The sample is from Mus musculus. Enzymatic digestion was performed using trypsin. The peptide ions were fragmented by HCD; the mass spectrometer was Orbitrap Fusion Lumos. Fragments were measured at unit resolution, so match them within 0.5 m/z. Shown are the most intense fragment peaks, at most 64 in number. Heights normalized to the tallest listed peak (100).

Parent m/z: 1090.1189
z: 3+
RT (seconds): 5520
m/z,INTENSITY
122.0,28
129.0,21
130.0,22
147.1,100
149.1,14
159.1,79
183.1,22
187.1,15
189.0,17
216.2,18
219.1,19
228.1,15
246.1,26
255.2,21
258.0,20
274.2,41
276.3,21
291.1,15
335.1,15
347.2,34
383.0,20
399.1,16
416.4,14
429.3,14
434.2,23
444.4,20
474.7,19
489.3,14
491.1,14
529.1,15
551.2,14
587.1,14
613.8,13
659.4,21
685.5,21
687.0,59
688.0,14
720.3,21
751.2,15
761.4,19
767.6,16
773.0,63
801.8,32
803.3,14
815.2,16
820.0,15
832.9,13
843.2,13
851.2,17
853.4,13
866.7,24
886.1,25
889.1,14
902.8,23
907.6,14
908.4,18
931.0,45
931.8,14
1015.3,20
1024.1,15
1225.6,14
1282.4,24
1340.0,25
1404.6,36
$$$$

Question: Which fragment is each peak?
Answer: 147.1 [y1 +K]; 335.1 [y3 +TS]; 687.0 [y12(2+)]; 801.8 [y14(2+) +TE]; 866.7 [y15(2+) +E]; 931.0 [y16(2+) +E]; 1024.1 [y17(2+) +W]; 1282.4 [y22(2+)]; 1340.0 [y23(2+) +D]; 189.0 [b2 +TS]; 908.4 [b8]; 129.0 [y1-18]; 130.0 [y1-17]; 489.3 [y5-17]; 258.0 [b3-18]; 803.3 [b7-18]; 159.1 [W immonium]

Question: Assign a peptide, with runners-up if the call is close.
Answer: TSSWEDDSWGAWEETEPREPEEEGNTSK (very high, 99%)

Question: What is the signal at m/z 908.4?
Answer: Ion: b8. m/z: 908.4. Corresponds to the first 8 residues (TSSWEDDS), charge 1+.

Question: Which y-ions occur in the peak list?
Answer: y1, y3, y12, y14, y15, y16, y17, y22 and y23.